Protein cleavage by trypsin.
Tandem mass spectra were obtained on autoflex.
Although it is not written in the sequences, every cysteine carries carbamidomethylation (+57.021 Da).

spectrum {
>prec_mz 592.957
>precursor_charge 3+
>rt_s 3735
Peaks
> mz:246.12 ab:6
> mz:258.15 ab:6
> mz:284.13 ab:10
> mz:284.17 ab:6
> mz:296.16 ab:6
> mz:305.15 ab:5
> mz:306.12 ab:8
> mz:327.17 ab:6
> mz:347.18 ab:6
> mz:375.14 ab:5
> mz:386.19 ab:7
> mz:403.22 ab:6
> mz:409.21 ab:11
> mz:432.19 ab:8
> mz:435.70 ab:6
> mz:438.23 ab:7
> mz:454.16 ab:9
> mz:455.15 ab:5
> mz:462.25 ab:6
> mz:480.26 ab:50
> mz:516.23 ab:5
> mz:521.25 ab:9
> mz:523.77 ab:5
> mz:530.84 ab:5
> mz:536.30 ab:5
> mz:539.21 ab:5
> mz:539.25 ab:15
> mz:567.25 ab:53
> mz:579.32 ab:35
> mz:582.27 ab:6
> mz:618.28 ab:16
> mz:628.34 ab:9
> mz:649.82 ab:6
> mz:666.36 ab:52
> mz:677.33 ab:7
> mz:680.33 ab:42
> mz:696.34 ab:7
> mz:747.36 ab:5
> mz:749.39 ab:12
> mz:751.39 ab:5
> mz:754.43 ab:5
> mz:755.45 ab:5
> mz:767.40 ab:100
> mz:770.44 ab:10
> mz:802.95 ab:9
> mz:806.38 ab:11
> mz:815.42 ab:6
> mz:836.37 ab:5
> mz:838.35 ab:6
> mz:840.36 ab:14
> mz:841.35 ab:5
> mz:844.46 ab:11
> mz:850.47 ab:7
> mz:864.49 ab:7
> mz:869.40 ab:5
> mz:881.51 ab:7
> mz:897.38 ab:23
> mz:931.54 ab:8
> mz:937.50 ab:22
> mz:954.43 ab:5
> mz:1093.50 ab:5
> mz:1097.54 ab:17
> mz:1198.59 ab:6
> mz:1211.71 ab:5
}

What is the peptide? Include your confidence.
SHDNIICGITSVAFSR, 0.99

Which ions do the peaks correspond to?
| m/z | ion |
|---|---|
| 284.13 | b5++ |
| 409.21 | y3 |
| 432.19 | int CGIT |
| 454.16 | b4 |
| 462.25 | y4-H2O |
| 480.26 | y4 |
| 539.25 | a5 |
| 567.25 | b5 |
| 579.32 | y5 |
| 666.36 | y6 |
| 680.33 | b6 |
| 749.39 | y7-H2O |
| 767.40 | y7 |
| 840.36 | b7 |
| 897.38 | b8 |
| 937.50 | y9 |
| 1093.50 | b10-H2O |
| 1097.54 | y10 |